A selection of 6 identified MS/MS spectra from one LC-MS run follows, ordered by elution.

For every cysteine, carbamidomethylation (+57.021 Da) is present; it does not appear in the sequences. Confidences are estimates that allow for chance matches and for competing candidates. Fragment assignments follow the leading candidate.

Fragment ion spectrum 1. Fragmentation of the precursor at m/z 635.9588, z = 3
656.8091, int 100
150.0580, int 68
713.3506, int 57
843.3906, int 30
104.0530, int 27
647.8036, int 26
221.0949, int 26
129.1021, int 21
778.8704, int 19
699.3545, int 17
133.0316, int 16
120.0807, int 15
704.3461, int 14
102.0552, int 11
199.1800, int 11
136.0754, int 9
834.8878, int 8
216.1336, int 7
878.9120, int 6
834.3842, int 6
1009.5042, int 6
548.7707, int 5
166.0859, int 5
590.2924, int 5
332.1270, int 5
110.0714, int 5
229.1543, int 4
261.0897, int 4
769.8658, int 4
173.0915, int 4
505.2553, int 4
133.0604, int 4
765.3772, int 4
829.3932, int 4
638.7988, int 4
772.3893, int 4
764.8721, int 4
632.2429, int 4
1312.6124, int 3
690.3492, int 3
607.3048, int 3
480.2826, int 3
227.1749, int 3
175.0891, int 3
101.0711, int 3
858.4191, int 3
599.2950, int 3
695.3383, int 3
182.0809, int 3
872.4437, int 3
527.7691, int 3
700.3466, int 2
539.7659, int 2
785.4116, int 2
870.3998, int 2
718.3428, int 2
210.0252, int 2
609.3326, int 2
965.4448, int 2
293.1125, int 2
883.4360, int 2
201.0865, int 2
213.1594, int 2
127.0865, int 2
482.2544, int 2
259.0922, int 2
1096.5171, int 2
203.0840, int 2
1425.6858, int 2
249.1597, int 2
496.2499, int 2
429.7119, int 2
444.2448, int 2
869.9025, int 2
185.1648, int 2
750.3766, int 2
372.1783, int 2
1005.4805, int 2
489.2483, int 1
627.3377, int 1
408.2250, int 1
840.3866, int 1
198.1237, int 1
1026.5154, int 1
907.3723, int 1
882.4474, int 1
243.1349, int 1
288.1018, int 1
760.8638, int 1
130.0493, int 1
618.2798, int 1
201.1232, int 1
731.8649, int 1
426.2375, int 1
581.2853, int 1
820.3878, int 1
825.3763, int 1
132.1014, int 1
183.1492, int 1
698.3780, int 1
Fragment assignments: 150.0580 [y1 +M]; 221.0949 [y2 +A]; 259.0922 [b2 +EE]; 372.1783 [b3 +L]; 698.3780 [b6 +VRA]; 785.4116 [b7 +S]; 872.4437 [b8 +S]; 1009.5042 [b9 +H]; 505.2553 [b9^2]; 548.7707 [b10^2 +S]; 599.2950 [b11^2 +T]; 1312.6124 [b12 +D]; 656.8091 [b12^2]; 1425.6858 [b13 +L]; 713.3506 [b13^2]; 778.8704 [b14^2 +M]; 843.3906 [b15^2 +E]; 878.9120 [b16^2 +A]; 203.0840 [y2-H2O]; 332.1270 [y3-H2O]; 609.3326 [b5-H2O]; 496.2499 [b9-H2O^2]; 539.7659 [b10-H2O^2]; 590.2924 [b11-H2O^2]; 647.8036 [b12-H2O^2]; 704.3461 [b13-H2O^2]; 769.8658 [b14-H2O^2]; 834.3842 [b15-H2O^2]; 869.9025 [b16-H2O^2]; 870.3998 [b16-NH3^2]; 102.0552 [a1]; 173.0915 [internal EA-CO]; 185.1648 [internal LV-CO]; 201.0865 [internal EA]; 213.1594 [internal LV]; 243.1349 [internal EL]; 261.0897 [internal ME]; 104.0530 [immonium M]; 110.0714 [immonium H]; 834.8878 [b15-H2O^2+i]
Suggested sequence: EELVRASSHSTDLMEAM
Assignment confidence: 0.99
Precursor neutral mass: 1904.855 Da

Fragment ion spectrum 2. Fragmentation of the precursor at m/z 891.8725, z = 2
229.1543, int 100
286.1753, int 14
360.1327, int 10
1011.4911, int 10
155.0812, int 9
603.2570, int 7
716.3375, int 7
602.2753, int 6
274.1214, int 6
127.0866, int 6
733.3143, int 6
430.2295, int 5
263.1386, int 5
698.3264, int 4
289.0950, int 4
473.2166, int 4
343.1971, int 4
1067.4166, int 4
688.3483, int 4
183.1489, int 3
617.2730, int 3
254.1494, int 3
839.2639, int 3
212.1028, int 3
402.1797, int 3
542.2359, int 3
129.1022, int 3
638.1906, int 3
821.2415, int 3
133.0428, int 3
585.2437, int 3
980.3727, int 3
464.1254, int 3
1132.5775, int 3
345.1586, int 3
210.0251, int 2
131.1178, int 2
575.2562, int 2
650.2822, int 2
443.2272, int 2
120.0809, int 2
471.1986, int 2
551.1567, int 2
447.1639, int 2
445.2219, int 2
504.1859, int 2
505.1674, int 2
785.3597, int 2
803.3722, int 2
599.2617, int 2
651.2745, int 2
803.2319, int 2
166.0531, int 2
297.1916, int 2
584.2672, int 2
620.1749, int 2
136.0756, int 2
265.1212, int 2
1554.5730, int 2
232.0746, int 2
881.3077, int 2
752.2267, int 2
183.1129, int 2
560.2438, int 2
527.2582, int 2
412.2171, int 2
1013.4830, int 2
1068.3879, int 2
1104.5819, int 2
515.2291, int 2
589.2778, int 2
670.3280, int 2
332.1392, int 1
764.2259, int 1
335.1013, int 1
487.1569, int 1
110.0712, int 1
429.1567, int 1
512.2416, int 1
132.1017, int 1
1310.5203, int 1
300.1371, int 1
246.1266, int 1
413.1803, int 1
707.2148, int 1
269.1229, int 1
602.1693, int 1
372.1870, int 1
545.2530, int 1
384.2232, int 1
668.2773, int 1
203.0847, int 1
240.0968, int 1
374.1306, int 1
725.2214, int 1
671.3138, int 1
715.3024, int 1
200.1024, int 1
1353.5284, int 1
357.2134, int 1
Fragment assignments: 132.1017 [y1 +L]; 229.1543 [y2 +P]; 286.1753 [y3 +G]; 343.1971 [y4 +G]; 430.2295 [y5 +S]; 545.2530 [y6 +D]; 602.2753 [y7 +G]; 733.3143 [y8 +M]; 980.3727 [y10 +SC]; 1067.4166 [y11 +S]; 1310.5203 [y14 +SGV]; 274.1214 [b2 +IC]; 345.1586 [b3 +A]; 402.1797 [b4 +G]; 473.2166 [b5 +A]; 560.2438 [b6 +S]; 617.2730 [b7 +G]; 716.3375 [b8 +V]; 803.3722 [b9 +S]; 1353.5284 [b14]; 1554.5730 [b17 +SGG]; 412.2171 [y5-H2O]; 584.2672 [y7-H2O]; 715.3024 [y8-H2O]; 542.2359 [b6-H2O]; 599.2617 [b7-H2O]; 698.3264 [b8-H2O]; 785.3597 [b9-H2O]; 246.1266 [a2]; 445.2219 [a5]; 589.2778 [a7]; 127.0866 [internal GP-CO]; 155.0812 [internal GP]; 200.1024 [internal AGA]; 212.1028 [internal GGP]; 232.0746 [internal CA]; 289.0950 [internal CAG]; 335.1013 [internal SSC]; 360.1327 [internal CAGA]; 464.1254 [internal CMGD]; 133.0428 [immonium C(cam)]
Suggested sequence: ICAGASGVSSCMGDSGGPL
Assignment confidence: 0.99
Precursor neutral mass: 1781.730 Da

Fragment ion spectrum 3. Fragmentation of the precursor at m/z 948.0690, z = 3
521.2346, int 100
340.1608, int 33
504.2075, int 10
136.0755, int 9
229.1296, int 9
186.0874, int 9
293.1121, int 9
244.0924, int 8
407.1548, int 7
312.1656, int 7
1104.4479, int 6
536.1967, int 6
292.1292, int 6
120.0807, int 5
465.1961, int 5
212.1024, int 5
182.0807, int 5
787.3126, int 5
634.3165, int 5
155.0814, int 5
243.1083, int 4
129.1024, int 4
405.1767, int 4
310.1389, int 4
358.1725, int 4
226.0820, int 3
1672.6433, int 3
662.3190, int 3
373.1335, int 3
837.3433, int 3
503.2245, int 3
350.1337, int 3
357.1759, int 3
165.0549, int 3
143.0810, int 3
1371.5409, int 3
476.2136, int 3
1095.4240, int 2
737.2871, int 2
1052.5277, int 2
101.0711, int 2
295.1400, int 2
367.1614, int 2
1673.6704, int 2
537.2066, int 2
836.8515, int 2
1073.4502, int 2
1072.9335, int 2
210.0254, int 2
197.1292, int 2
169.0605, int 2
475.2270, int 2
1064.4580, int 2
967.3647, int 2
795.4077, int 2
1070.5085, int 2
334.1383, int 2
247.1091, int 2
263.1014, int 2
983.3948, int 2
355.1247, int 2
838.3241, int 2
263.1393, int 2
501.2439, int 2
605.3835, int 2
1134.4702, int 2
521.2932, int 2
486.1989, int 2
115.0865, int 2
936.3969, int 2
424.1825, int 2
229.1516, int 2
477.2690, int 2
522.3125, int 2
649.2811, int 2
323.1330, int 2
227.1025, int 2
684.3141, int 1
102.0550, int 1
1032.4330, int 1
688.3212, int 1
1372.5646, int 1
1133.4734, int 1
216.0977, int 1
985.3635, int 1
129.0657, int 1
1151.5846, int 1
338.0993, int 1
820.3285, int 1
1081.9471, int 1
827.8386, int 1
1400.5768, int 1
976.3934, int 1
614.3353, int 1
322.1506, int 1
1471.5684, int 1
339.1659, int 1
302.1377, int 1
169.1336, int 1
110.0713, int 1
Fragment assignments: 182.0807 [y1 +Y]; 310.1389 [y2 +Q]; 367.1614 [y3 +G]; 424.1825 [y4 +G]; 521.2346 [y5 +P]; 634.3165 [y6 +I]; 143.0810 [b2 +AA]; 405.1767 [b4 +FD]; 737.2871 [b7 +CTA]; 985.3635 [b9 +TM[+15.9949]]; 787.3126 [b15^2]; 836.8515 [b16^2 +V]; 1104.4479 [b20^2]; 292.1292 [y2-H2O]; 293.1121 [y2-NH3]; 350.1337 [y3-NH3]; 407.1548 [y4-NH3]; 504.2075 [y5-NH3]; 820.3285 [b8-H2O]; 967.3647 [b9-H2O]; 827.8386 [b16-H2O^2]; 1095.4240 [b20-H2O^2]; 115.0865 [a2]; 155.0814 [internal PG]; 186.0874 [internal GQ]; 212.1024 [internal PGG]; 216.0977 [internal EN-CO]; 226.0820 [internal EN-H2O]; 243.1083 [internal GGQ]; 244.0924 [internal EN]; 263.1014 [internal FD]; 263.1393 [internal VY]; 334.1383 [internal AFD]; 339.1659 [internal NEI-H2O]; 340.1608 [internal PGGQ]; 355.1247 [internal ENE-H2O]; 357.1759 [internal NEI]; 373.1335 [internal ENE]; 465.1961 [internal SDVY]; 536.1967 [internal YENE]; 101.0711 [immonium Q]; 102.0550 [immonium E]; 120.0807 [immonium F]; 136.0755 [immonium Y]
Suggested sequence: AAFDCTATM[+15.9949]KSGNSDVYENEIPGGQY isolated at M+1
Assignment confidence: 0.95
Precursor neutral mass: 2841.185 Da (M+1 peak)

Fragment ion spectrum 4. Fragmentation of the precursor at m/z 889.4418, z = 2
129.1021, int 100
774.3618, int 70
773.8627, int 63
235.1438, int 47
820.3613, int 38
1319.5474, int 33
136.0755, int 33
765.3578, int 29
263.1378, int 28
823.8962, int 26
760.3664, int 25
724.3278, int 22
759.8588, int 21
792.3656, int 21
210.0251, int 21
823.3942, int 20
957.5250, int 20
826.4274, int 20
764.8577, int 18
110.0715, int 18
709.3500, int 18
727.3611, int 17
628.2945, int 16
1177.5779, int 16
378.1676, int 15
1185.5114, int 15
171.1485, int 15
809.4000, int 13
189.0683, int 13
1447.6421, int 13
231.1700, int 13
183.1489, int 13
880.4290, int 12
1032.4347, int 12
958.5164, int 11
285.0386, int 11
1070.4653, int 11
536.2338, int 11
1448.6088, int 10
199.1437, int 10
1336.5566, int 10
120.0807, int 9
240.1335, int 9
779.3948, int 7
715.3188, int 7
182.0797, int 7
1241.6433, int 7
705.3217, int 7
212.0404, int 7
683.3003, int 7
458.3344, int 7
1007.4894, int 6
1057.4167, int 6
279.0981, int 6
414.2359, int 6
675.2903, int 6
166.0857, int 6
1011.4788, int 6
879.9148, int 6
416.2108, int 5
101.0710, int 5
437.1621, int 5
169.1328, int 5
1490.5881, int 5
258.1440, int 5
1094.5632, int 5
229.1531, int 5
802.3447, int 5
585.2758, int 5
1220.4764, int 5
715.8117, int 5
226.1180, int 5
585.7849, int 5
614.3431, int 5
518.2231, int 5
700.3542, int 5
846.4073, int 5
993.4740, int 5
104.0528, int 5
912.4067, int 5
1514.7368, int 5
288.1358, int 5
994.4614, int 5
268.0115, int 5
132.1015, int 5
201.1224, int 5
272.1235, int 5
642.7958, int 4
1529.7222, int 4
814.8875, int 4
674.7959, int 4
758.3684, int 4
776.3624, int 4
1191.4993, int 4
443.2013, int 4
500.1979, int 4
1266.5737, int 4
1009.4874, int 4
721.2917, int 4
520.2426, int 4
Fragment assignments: 132.1015 [y1 +L]; 231.1700 [y2 +V]; 458.3344 [y4 +KV]; 957.5250 [y9]; 1094.5632 [y10 +H]; 1241.6433 [y11 +F]; 700.3542 [y13^2 +SA]; 1514.7368 [y14 +D]; 263.1378 [b2 +VY]; 378.1676 [b3 +D]; 536.2338 [b5 +SA]; 683.3003 [b6 +F]; 820.3613 [b7 +H]; 1032.4347 [b9 +PD]; 1319.5474 [b12 +TGE]; 1447.6421 [b13 +K]; 724.3278 [b13^2]; 773.8627 [b14^2 +V]; 823.3942 [b15^2 +V]; 518.2231 [b5-H2O]; 802.3447 [b7-H2O]; 715.3188 [b13-H2O^2]; 715.8117 [b13-NH3^2]; 764.8577 [b14-H2O^2]; 765.3578 [b14-NH3^2]; 814.8875 [b15-NH3^2]; 235.1438 [a2]; 792.3656 [a7]; 880.4290 [parent-NH3^2]; 171.1485 [internal VV-CO]; 199.1437 [internal VV]; 240.1335 [internal EK-H2O]; 258.1440 [internal EK]; 279.0981 [internal YD]; 414.2359 [internal GEKV]; 416.2108 [internal TGEK]; 437.1621 [internal YDSA]; 443.2013 [internal SAFH]; 500.1979 [internal PDTGE]; 628.2945 [internal PDTGEK]; 110.0715 [immonium H]; 120.0807 [immonium F]; 136.0755 [immonium Y]; 774.3618 [b14^2+i]; 823.8962 [b15^2+i]
Suggested sequence: VYDSAFHPDTGEKVVL isolated at M+1
Assignment confidence: 0.99
Precursor neutral mass: 1776.869 Da (M+1 peak)

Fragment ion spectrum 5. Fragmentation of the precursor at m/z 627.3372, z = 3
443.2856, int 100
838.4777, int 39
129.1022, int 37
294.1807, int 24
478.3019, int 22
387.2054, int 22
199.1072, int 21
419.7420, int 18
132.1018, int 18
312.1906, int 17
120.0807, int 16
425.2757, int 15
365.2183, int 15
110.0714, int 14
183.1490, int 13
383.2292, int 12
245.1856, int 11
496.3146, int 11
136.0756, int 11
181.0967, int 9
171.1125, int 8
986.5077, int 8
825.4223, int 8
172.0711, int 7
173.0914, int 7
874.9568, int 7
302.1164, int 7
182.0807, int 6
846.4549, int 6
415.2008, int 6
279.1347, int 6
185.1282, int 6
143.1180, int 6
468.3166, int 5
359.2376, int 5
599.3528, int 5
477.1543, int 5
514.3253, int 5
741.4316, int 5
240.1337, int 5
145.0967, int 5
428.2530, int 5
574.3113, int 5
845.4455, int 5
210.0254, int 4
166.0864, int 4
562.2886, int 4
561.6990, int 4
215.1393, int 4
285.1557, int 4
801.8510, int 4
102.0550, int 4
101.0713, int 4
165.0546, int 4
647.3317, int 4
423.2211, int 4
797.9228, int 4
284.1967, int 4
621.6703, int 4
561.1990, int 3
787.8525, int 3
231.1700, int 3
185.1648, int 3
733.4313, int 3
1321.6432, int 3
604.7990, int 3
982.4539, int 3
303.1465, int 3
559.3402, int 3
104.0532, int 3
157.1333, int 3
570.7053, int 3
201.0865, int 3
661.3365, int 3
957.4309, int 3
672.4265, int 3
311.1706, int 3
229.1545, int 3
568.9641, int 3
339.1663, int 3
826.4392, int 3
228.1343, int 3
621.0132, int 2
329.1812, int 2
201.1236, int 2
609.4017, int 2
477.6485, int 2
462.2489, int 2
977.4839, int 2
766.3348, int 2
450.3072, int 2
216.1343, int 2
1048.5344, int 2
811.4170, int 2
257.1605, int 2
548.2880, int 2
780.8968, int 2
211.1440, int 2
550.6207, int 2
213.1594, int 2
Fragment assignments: 132.1018 [y1 +L]; 231.1700 [y2 +V]; 559.3402 [y5 +KEA]; 672.4265 [y6 +I]; 574.3113 [b5]; 845.4455 [b8 +GVD]; 423.2211 [b8^2]; 604.7990 [b11^2 +ESF]; 1321.6432 [b12 +I]; 661.3365 [b12^2]; 825.4223 [b15^2 +KEA]; 874.9568 [b16^2 +V]; 213.1594 [y2-H2O]; 284.1967 [y3-H2O]; 428.2530 [b4-NH3]; 780.8968 [b14-H2O^2]; 621.6703 [parent-NH3^3]; 102.0550 [immonium E]; 120.0807 [immonium F]
Suggested sequence: KTSKEGVDESFIKEAVL
Assignment confidence: 0.90
Precursor neutral mass: 1878.990 Da

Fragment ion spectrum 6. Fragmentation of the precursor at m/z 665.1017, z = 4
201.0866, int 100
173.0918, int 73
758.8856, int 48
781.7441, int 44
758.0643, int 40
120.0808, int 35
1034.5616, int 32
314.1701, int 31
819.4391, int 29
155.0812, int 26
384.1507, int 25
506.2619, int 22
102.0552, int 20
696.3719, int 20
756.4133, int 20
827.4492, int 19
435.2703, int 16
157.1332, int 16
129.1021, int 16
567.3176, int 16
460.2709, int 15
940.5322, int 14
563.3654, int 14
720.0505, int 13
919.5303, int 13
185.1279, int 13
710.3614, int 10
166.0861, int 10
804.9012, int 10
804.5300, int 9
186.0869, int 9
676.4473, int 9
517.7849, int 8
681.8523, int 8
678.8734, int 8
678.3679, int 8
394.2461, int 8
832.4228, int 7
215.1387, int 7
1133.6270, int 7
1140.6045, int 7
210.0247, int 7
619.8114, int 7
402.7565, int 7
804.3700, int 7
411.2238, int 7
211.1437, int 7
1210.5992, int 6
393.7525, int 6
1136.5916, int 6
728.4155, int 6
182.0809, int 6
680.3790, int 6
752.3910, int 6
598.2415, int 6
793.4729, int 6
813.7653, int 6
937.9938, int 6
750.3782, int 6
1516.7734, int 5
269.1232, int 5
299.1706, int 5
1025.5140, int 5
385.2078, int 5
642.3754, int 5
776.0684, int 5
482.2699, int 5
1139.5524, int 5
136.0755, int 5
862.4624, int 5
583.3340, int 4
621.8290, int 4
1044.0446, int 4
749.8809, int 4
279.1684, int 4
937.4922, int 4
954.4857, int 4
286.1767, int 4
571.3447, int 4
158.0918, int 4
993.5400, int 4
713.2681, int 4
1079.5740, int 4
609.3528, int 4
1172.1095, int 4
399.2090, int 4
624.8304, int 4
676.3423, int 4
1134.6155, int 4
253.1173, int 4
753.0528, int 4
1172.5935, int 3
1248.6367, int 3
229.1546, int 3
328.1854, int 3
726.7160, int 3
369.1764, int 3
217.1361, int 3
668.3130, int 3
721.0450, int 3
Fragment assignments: 166.0861 [y1 +F]; 279.1684 [y2 +I]; 435.2703 [y3 +R]; 563.3654 [y4 +K]; 676.4473 [y5 +L]; 402.7565 [y6^2 +Q]; 919.5303 [y7 +D]; 460.2709 [y7^2]; 1034.5616 [y8 +D]; 517.7849 [y8^2]; 1133.6270 [y9 +V]; 567.3176 [y9^2]; 624.8304 [y10^2 +D]; 681.8523 [y11^2 +N]; 710.3614 [y12^2 +G]; 1516.7734 [y13 +P]; 758.8856 [y13^2]; 506.2619 [y13^3]; 832.4228 [y14^2 +F]; 937.4922 [y16^2 +PL]; 1044.0446 [y18^2 +GR]; 696.3719 [y18^3]; 1079.5740 [y19^2 +A]; 720.0505 [y19^3]; 1136.5916 [y20^2 +N]; 758.0643 [y20^3]; 1172.1095 [y21^2 +A]; 781.7441 [y21^3]; 819.4391 [y22^3 +L]; 201.0866 [b2 +AE]; 314.1701 [b3 +L]; 385.2078 [b4 +A]; 993.5400 [b10]; 1140.6045 [b11 +F]; 394.2461 [y6-NH3^2]; 749.8809 [y13-H2O^2]; 750.3782 [y13-NH3^2]; 173.0918 [a2]; 286.1767 [a3]; 155.0812 [internal PG]; 157.1332 [internal LA-CO]; 158.0918 [internal AN-CO]; 185.1279 [internal LA]; 186.0869 [internal AN]; 211.1437 [internal PL]; 269.1232 [internal PGN]; 299.1706 [internal LAN]; 384.1507 [internal PGND]; 399.2090 [internal NAGR]; 598.2415 [internal PGNDVD]; 102.0552 [immonium E]; 120.0808 [immonium F]; 937.9938 [y16^2+i]
Suggested sequence: AELANAGRPLFPGNDVDDQLKRIF isolated at M+1
Assignment confidence: 0.99
Precursor neutral mass: 2656.378 Da (M+1 peak)

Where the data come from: The origin of the sample is Homo sapiens. The sample: material: prefrontal cortex, sarkosyl-insoluble filament extract; clinical group: FTLD-TDP type C; extract: sarkosyl-insoluble, chymotrypsin digest; fraction: 2. enzyme=chymotrypsin. Instrument: Q Exactive Plus, HCD.